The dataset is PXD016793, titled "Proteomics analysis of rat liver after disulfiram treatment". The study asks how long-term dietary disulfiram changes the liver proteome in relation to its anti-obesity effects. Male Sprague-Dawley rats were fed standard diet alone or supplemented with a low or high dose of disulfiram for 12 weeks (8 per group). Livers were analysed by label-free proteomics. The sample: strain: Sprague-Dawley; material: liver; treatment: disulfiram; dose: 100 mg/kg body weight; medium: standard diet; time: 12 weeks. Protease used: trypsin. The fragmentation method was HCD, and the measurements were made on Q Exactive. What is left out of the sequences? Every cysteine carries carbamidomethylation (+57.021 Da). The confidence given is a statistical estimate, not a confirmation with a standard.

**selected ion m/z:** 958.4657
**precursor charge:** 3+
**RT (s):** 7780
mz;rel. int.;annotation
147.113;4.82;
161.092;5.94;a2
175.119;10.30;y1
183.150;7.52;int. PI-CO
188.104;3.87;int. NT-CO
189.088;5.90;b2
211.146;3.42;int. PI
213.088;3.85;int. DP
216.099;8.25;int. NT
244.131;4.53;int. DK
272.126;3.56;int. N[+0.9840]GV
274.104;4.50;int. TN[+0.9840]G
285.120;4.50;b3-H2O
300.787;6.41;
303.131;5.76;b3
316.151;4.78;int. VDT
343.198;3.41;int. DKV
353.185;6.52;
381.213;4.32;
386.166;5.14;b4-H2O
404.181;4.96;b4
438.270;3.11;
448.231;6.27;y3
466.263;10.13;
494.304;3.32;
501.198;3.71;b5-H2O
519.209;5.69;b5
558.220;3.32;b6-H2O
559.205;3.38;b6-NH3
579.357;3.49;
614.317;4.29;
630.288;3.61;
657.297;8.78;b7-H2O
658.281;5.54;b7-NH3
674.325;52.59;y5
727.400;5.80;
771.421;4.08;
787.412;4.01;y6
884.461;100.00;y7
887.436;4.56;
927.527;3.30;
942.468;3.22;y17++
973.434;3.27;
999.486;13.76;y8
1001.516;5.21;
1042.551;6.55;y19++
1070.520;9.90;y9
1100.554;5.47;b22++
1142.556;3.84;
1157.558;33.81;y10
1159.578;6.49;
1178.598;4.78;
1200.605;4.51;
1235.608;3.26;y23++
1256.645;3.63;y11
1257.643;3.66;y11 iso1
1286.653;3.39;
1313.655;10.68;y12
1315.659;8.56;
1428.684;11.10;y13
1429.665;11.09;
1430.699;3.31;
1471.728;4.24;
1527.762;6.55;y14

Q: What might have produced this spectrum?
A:
  TSNTN[+0.9840]GVDTVLDKVDGVSADPIPESWR (confidence 90%)

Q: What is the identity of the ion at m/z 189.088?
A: The peak at m/z 189.088 comes from b2, that is, the first 2 residues (TS), charge 1+.